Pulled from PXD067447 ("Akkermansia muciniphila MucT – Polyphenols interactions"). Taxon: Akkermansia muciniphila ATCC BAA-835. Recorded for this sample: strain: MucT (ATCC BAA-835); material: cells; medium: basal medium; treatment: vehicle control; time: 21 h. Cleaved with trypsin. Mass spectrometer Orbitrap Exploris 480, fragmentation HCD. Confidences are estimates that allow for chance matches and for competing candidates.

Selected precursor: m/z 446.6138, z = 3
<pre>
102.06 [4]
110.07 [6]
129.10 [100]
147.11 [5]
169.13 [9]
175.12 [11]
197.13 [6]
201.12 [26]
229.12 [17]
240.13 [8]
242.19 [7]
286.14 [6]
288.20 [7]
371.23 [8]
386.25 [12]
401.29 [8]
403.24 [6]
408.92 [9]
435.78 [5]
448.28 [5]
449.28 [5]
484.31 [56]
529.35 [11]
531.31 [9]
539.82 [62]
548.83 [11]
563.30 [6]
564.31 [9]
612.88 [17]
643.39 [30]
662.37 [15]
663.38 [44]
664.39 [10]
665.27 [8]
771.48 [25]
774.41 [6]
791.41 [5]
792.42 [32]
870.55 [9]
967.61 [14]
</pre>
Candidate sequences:
* IKEPVKNQIIR [0.99]
Molecular formula: C60H108N18O16; Precursor error: +0.4 ppm; Protein's organism: Akkermansia muciniphila; Stretches of unproven order: none
Labelled peaks: y(9)-H2O^2 (539.82), y(8)^2 (484.31), y(5) (643.39), y(6) (771.48), y(10)^2 (612.88), y(8) (967.61), y(6)^2 (386.25), y(1) (175.12), y(4) (529.35), y(9)^2 (548.83), internal-PV-CO (169.13), y(10)^3 (408.92), y(7) (870.55), b(3) (371.23), y(3) (401.29), b(2) (242.19), y(2) (288.20), internal-PV (197.13), y(7)^2 (435.78), E immonium (102.06)
Probable second peptide in the scan: VEVDTTVK, 2+, precursor 445.75. Ions: y(1) (147.11), b(2) (229.12), y(4) (448.28), y(5) (563.30), y(6) (662.37), y(7) (791.41)